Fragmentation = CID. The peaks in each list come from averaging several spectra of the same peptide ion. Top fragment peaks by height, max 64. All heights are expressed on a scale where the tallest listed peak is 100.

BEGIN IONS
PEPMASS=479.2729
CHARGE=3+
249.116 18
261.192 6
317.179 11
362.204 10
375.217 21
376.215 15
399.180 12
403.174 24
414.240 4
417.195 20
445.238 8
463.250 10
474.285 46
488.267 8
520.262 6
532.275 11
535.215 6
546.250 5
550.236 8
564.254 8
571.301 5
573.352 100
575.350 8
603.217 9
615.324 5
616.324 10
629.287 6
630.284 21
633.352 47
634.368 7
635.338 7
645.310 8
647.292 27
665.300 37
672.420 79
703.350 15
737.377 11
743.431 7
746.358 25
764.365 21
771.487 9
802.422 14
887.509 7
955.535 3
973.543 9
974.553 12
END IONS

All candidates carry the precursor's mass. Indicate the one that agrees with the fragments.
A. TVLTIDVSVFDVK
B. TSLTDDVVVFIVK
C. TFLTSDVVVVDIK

C, which is TFLTSDVVVVDIK. Ion types: b and y; matched: 0 for A, 0 for B and 11 for C.

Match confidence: secure, 99%
Peak annotations: y3 at 375.217; y4 at 474.285; y5 at 573.352; y6 at 672.420; y7 at 771.487; y9 at 973.543; b2 at 249.116; b3 at 362.204; b4 at 463.250; b6 at 665.300; b7 at 764.365; y9-18 at 955.535; b4-18 at 445.238; b5-18 at 532.275; b6-18 at 647.292; b7-18 at 746.358; internal-TSDV at 403.174; internal-LTSD at 417.195